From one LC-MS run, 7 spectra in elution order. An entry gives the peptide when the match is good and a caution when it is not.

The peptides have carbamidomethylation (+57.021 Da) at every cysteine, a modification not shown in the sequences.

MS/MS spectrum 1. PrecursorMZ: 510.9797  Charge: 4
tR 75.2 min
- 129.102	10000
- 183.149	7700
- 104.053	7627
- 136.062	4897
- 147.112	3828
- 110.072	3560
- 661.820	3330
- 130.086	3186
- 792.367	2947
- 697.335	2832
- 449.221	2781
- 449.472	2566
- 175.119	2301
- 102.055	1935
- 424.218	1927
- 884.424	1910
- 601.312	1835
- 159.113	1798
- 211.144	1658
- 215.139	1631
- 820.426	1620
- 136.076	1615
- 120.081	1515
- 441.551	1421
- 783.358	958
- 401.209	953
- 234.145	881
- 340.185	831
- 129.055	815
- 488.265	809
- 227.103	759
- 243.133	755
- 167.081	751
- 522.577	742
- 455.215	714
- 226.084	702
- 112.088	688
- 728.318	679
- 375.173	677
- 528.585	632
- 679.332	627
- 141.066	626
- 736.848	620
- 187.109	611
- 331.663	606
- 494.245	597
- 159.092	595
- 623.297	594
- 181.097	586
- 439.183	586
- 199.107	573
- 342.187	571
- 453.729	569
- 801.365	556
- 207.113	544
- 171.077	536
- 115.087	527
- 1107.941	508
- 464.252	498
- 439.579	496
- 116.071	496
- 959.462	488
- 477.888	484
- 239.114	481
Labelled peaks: 147.112 y1; 234.145 y2; 424.218 y8++; 488.265 y9++; 601.312 y11++; 401.209 y11+++; 728.318 y13++; 342.187 b3; 129.102 y1-H2O; 130.086 y1-NH3; 679.332 y13-H3PO4++; 736.848 y14-H3PO4++; 801.365 y15-H3PO4++; 340.185 internal PIE; 455.215 internal PIED; 102.055 imm(E); 104.053 imm(M); 112.088 imm(R-NH3)
Putative IDs: {"MPIEDSS(ph)PEKGREEAASK": 0.65, "MPIEDS(ph)SPEKGREEAASK": 0.25}
The fragments leave the site open.
From protein: Nuclear receptor corepressor 1 (NCOR1, O75376)
Position in protein: 1190-1207
Precursor neutral mass: 2039.890 Da

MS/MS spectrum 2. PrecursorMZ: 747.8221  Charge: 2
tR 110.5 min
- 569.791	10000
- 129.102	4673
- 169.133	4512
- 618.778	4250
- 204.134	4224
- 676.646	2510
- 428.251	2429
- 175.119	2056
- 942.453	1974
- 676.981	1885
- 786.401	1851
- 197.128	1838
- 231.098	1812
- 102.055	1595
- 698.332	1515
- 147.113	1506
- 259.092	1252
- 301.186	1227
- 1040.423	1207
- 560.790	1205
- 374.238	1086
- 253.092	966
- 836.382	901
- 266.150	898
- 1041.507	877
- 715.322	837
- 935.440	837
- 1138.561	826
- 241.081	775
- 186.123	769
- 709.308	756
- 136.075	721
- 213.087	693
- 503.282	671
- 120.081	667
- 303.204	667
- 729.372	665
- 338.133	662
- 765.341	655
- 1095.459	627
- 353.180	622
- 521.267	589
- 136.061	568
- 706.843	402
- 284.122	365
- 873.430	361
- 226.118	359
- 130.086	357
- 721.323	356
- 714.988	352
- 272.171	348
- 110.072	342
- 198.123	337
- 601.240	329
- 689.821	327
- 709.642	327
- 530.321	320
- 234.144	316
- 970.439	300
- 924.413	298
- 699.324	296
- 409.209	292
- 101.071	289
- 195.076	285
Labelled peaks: 147.113 y1; 204.134 y2; 303.204 y3; 374.238 y4; 503.282 y5; 729.372 y7; 786.401 y8; 873.430 y9; 1040.423 y10; 618.778 y12++; 259.092 b2; 129.102 y1-H2O; 130.086 y1-NH3; 186.123 y2-H2O; 942.453 y10-H3PO4; 1041.507 y11-H3PO4; 521.267 y11-H3PO4++; 1138.561 y12-H3PO4; 569.791 y12-H3PO4++; 241.081 b2-H2O; 338.133 b3-H2O; 765.341 b8-H3PO4; 102.055 a1; 231.098 a2; 169.133 internal PV-CO; 197.128 internal PV; 284.122 internal GPE
Putative IDs: {"EEPVS(ph)SGPEEAVGK": 0.98}
Modified residues: phosphorylation on S5
Chemical formula: C59H96N15O28P
From protein: Nucleolar protein 56 (NOP56, O00567)
Position in protein: 565-578
Precursor neutral mass: 1493.630 Da
Residues whose order the peaks leave open: P3-V4, P8-E9

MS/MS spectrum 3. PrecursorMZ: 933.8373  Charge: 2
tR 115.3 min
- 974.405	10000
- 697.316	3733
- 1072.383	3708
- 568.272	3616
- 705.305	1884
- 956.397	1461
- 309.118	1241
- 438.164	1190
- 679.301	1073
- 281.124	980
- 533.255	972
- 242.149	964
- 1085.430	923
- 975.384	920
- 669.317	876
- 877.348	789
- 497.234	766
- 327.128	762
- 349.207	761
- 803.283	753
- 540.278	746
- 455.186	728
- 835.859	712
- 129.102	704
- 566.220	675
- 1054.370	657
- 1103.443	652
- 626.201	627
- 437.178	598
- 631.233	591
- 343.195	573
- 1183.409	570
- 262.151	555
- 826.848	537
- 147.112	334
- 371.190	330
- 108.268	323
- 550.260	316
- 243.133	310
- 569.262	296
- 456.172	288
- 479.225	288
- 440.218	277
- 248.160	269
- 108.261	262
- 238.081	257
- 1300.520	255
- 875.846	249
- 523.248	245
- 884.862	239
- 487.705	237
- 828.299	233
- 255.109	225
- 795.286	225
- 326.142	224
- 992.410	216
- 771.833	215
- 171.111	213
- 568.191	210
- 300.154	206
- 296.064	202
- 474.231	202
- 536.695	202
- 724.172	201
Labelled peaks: 147.112 y1; 248.160 y2; 349.207 y3; 631.233 y5; 803.283 y7; 1072.383 y10; 536.695 y10++; 242.149 b3; 371.190 b4; 795.286 b8; 129.102 y1-H2O; 533.255 y5-H3PO4; 705.305 y7-H3PO4; 877.348 y9-H3PO4; 974.405 y10-H3PO4; 1054.370 y10-H2O; 487.705 y10-H3PO4++; 1103.443 y11-H3PO4; 1183.409 y11-H2O; 440.218 b5-H3PO4; 497.234 b6-H3PO4; 568.272 b7-H3PO4; 697.316 b8-H3PO4; 343.195 a4; 171.111 internal GL; 243.133 internal LE; 296.064 internal S(ph)GA; 300.154 internal GLE; 327.128 internal PGDG
Putative IDs: {"AGLES(ph)GAEPGDGDS(ph)DTTK": 0.95}
Modified residues: phosphorylation on S5 and phosphorylation on S14
Chemical formula: C67H109N19O39P2
From protein: H/ACA ribonucleoprotein complex subunit DKC1 (DKC1, O60832)
Position in protein: 481-498
Precursor neutral mass: 1865.660 Da
Residues whose order the peaks leave open: A1-L3, S5-E8, P9-D11, G12-D13, S14-D15

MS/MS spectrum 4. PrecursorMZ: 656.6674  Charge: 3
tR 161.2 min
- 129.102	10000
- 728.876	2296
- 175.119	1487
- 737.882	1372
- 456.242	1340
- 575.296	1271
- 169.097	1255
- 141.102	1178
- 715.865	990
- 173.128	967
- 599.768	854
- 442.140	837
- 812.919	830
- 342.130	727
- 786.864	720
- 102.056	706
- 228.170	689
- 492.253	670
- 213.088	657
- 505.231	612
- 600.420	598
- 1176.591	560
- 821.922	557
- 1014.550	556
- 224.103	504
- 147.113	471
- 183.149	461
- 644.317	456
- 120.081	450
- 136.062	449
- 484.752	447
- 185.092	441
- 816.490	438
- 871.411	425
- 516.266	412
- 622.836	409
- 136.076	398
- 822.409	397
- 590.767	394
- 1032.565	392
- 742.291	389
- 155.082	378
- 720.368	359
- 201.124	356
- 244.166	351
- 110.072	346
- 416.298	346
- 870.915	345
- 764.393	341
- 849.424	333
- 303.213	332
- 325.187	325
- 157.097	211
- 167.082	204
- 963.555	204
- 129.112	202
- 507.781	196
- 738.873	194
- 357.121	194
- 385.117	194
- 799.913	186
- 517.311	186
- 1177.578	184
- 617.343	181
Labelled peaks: 175.119 y1; 303.213 y2; 416.298 y3; 600.420 y5; 816.490 y7; 963.555 y8; 786.864 y13++; 870.915 y15++; 228.170 b2; 1032.565 y9-H3PO4; 737.882 y13-H3PO4++; 821.922 y15-H3PO4++; 102.056 imm(E); 120.081 imm(F); 129.112 imm(R); 871.411 y15++ isotope
Putative IDs: {"VKPAPDETS(ph)FSEALLKR": 0.75, "VKPAPDET(ph)SFSEALLKR": 0.20}
The fragments leave the site open.
From protein: Interleukin enhancer-binding factor 2 (ILF2, Q12905)
Position in protein: 44-60
Precursor neutral mass: 1966.980 Da

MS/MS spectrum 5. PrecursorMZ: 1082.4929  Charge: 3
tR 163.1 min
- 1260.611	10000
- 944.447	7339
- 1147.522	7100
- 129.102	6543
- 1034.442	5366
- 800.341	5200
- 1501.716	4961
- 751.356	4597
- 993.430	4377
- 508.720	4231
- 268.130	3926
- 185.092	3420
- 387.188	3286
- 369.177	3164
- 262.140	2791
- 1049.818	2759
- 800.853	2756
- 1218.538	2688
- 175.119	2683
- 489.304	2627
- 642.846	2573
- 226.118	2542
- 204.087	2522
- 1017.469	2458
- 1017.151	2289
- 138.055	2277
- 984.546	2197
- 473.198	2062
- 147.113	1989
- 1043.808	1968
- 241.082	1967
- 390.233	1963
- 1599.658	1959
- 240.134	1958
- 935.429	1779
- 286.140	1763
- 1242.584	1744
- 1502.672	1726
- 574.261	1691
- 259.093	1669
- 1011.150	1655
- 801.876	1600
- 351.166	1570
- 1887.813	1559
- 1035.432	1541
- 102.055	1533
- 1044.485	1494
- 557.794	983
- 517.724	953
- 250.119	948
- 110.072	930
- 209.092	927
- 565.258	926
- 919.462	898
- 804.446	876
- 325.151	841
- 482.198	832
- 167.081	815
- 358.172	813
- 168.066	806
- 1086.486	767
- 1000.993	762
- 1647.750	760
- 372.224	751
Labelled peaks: 147.113 y1; 262.140 y2; 390.233 y3; 489.304 y4; 804.446 y7; 919.462 y8; 1599.658 y14; 800.341 y14++; 993.430 y18++; 358.172 b3; 482.198 b10++; 1034.442 b11; 517.724 b11++; 1147.522 b12; 574.261 b12++; 1260.611 b13; 129.102 y1-H2O; 372.224 y3-H2O; 1017.469 y9-NH3; 1218.538 y11-H3PO4; 1501.716 y14-H3PO4; 751.356 y14-H3PO4++; 801.876 y15-H3PO4++; 944.447 y18-H3PO4++; 1000.993 y19-H3PO4++; 226.118 b2-NH3; 473.198 b10-H2O++; 508.720 b11-H2O++; 565.258 b12-H2O++; 1242.584 b13-H2O; 1049.818 precursor-H3PO4+++; 167.081 internal PS-H2O; 185.092 internal PS; 268.130 internal PST-H2O; 286.140 internal PST; 387.188 internal PSTT; 102.055 imm(E)
Putative IDs: {"NKDSGSDTASAIIPSTTPSVDS(ph)DDESVVKDK": 0.80, "NKDSGSDTASAIIPSTTPS(ph)VDSDDESVVKDK": 0.10}
The fragments leave the site open.
From protein: Rab11 family-interacting protein 1 (RAB11FIP1, Q6WKZ4)
Position in protein: 181-211
Precursor neutral mass: 3244.457 Da

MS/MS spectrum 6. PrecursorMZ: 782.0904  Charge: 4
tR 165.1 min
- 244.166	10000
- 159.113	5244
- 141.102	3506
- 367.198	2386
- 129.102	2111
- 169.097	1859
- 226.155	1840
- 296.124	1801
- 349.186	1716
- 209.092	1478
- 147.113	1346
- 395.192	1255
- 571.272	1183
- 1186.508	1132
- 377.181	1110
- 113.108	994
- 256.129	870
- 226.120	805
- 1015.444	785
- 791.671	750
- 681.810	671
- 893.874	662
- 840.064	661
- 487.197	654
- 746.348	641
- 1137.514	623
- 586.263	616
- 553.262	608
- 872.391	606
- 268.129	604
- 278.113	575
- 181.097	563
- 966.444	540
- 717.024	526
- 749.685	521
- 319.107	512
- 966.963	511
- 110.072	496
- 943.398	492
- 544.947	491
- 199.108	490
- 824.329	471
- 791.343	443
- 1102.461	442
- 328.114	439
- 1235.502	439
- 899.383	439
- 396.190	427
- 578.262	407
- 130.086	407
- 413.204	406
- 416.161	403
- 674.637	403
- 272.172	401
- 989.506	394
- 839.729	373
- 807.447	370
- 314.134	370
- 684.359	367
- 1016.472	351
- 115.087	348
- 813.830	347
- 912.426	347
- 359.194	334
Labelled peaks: 147.113 y1; 244.166 y2; 359.194 y3; 571.272 y5; 684.359 y6; 989.506 y9; 314.134 b3; 413.204 b4; 899.383 b9; 129.102 y1-H2O; 130.086 y1-NH3; 226.155 y2-H2O; 553.262 y5-H2O; 1015.444 y18-H3PO4++; 209.092 b2-H2O; 296.124 b3-H2O; 395.192 b4-H2O; 199.108 a2; 256.129 internal PAS; 319.107 internal ASC; 328.114 internal PDD; 416.161 internal PASC; 487.197 internal PASCA; 586.263 internal PASCAV; 110.072 imm(H)
Putative IDs: {"EPSVPASCAVSATYERS(ph)PS(ph)PAHLPDDPK": 0.40, "EPSVPASCAVS(ph)ATYERSPS(ph)PAHLPDDPK": 0.10, "EPSVPASCAVS(ph)ATYERS(ph)PSPAHLPDDPK": 0.10, "EPSVPASCAVSAT(ph)YERSPS(ph)PAHLPDDPK": 0.05, "none of these": 0.35}
The fragments leave the site open.
Precursor neutral mass: 3124.332 Da

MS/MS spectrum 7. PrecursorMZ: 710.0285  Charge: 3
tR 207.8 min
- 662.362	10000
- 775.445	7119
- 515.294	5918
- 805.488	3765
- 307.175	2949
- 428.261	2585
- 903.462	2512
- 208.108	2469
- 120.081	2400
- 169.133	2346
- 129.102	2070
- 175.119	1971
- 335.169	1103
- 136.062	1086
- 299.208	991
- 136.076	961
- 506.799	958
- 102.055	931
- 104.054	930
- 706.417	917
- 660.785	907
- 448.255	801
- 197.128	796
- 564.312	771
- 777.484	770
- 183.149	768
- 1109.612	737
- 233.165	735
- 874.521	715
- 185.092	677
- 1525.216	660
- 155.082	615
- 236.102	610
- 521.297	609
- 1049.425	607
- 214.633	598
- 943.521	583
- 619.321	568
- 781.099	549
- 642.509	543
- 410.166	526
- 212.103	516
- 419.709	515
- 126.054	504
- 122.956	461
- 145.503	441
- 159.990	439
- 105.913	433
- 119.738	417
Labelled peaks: 175.119 y1; 428.261 y4; 214.633 y4++; 515.294 y5; 662.362 y6; 775.445 y7; 874.521 y8; 299.208 b3; 903.462 b9; 564.312 y11-H3PO4++; 706.417 b8-H3PO4; 805.488 b9-H3PO4; 169.133 internal PV-CO; 185.092 internal SP; 197.128 internal PV; 120.081 imm(F)
Putative IDs: {"KGLPLGS(ph)AVSS(ph)PVLFSPVGR": 0.85, "KGLPLGS(ph)AVS(ph)SPVLFSPVGR": 0.05}
The fragments leave the site open.
Modified residues: phosphorylation on S7 and phosphorylation on S11
Chemical formula: C90H152N24O31P2
From protein: Nuclear pore complex protein Nup133 (NUP133, Q8WUM0)
Position in protein: 35-54
Precursor neutral mass: 2127.064 Da
Residues whose order the peaks leave open: K1-L3, P4-V9, S10-P12, P17-G19

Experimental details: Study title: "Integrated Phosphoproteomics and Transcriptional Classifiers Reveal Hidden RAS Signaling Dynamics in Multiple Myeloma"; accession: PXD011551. Sample organism: Homo sapiens. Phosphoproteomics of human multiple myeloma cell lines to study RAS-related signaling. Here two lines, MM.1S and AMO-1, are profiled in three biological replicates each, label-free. Sample details: health: multiple myeloma; strain: AMO-1; extract: phosphopeptide enrichment (Fe3+-IMAC). Digestion enzyme: trypsin. Fragmentation: HCD; instrument: Q Exactive Plus.